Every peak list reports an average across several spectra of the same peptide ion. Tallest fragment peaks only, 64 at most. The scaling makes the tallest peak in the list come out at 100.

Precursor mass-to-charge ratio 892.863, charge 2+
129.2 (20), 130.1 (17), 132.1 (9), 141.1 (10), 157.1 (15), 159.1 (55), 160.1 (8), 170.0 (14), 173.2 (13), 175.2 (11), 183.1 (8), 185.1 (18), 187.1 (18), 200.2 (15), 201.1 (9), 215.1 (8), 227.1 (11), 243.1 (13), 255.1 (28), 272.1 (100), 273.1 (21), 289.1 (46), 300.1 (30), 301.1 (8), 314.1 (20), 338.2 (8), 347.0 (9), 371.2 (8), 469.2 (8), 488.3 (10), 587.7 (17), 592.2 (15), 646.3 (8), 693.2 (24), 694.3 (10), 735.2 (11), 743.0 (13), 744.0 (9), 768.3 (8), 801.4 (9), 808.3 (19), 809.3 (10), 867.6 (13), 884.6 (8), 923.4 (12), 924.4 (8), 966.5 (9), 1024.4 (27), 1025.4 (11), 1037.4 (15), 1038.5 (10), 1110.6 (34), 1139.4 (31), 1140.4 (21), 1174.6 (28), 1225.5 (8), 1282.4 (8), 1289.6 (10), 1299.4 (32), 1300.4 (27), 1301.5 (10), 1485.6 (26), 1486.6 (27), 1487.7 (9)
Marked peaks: 157.1 is y1-H2O; 175.2 is y1; 272.1 is a2; 289.1 is y2; 300.1 is b2; 488.3 is y4-NH3; 592.2 is y5; 646.3 is b4; 693.2 is y6; 694.3 is y6 isotope; 808.3 is y7; 809.3 is y7 isotope; 884.6 is precursor-NH3++; 923.4 is y8; 924.4 is y8 isotope; 1024.4 is y9; 1025.4 is y9 isotope; 1139.4 is y10; 1140.4 is y10 isotope; 1282.4 is y11-NH3; 1299.4 is y11; 1300.4 is y11 isotope; 1485.6 is y12; 1486.6 is y12 isotope
Match: WIWC(+57.02)DTDDTSTDNR (very strong, 99%)
Mods: carbamidomethylation on C4
Molecular formula: C74H105N21O29S
Monoisotopic mass: 1783.7108 Da
Matched intensity: 48%
Cleavages seen: 10 of 13

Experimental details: This one is from Zea mays. The experiment used HCD for fragmentation. Fragment tolerance: 0.5 m/z.